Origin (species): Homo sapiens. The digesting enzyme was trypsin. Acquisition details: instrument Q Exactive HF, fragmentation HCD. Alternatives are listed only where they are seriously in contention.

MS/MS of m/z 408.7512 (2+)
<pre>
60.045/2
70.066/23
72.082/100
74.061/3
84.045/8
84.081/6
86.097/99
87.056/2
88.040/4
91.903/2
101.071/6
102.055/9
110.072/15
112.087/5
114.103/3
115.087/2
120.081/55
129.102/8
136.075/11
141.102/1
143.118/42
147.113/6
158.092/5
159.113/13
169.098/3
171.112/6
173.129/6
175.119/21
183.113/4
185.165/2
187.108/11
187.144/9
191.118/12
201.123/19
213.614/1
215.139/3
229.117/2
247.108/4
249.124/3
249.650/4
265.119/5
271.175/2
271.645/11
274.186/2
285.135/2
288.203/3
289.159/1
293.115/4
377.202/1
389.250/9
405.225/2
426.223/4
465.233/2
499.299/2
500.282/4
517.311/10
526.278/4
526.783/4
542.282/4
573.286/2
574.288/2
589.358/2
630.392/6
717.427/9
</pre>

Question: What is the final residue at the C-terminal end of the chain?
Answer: Arginine (R).

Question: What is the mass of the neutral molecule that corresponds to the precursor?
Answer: Taking the proton mass 1.00728 off the m/z and then multiplying by 2 gives 815.488 Da.

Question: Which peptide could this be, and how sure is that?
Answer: VSLQTLR
Estimated probability: 0.99

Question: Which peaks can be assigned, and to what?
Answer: immonium S = 60.05; immonium V = 72.08; immonium T = 74.06; immonium Q-NH3 = 84.05; immonium L/I = 86.10; immonium Q = 101.07; immonium R-NH3 = 112.09; y1-NH3 = 158.09; a2 = 159.11; b2-H2O = 169.10; internal-SL-CO = 173.13; y1 = 175.12; internal-SL-H2O = 183.11; b2 = 187.11; internal-TL-CO = 187.14; internal-SL = 201.12; internal-TL = 215.14; y2-NH3 = 271.18; y2 = 288.20; y3 = 389.25; y4-H2O = 499.30; y4-NH3 = 500.28; y4 = 517.31; y5 = 630.39; y6 = 717.43

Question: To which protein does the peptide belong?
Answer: Isoform 3 of General transcription factor 3C polypeptide 5 (GTF3C5, Q9Y5Q8-3), residues 390 to 396.

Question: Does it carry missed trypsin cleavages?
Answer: There are none.

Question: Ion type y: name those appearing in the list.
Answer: y1, y2, y3, y4, y5 and y6.

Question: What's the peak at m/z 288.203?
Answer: It is y2 at m/z 288.203: the last 2 residues (LR), charge 1+.